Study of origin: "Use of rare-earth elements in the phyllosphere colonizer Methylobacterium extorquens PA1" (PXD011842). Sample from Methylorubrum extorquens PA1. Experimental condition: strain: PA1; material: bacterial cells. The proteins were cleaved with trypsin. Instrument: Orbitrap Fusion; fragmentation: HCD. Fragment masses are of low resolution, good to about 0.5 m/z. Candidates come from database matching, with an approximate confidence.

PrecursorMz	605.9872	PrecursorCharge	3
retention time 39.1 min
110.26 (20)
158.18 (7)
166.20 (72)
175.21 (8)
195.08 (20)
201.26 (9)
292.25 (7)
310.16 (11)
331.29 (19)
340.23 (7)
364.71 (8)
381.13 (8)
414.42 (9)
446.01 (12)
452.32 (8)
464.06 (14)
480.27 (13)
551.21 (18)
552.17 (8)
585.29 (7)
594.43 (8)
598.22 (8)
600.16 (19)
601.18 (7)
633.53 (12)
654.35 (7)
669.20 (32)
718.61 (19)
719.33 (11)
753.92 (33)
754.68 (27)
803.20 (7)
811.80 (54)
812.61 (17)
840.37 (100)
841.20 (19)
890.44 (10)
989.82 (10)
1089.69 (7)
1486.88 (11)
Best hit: HGDAVAPLEVVGPAGDRR 99%
PTMs: none; Formula: C77H126N26O25; Explained intensity: 76%; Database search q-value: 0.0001; Protein match: DNA gyrase subunit B (gyrB, A0A2N9ARK0); Protein positions: 155-172; Organism: Methylorubrum extorquens; Measured neutral mass: 1814.940 Da
Peak assignments: y17++ (840.37) | y2++ (166.20) | y16++ (811.80) | y15++ (753.92) | y13++ (669.20) | b2 (195.08) | y14++ (718.61) | y2 (331.29) | precursor-H2O+++ (600.16) | b6 (551.21) | y9++ (464.06) | b5 (480.27) | y12++ (633.53) | b9++ (446.01) | b3 (310.16) | b9 (890.44) | y8++ (414.42) | b4 (381.13) | b6 isotope (552.17) | y1 (175.21) | y7++ (364.71) | a5 (452.32) | y1-NH3 (158.18) | b3-H2O (292.25) | y6-NH3 (654.35) | y11++ (585.29)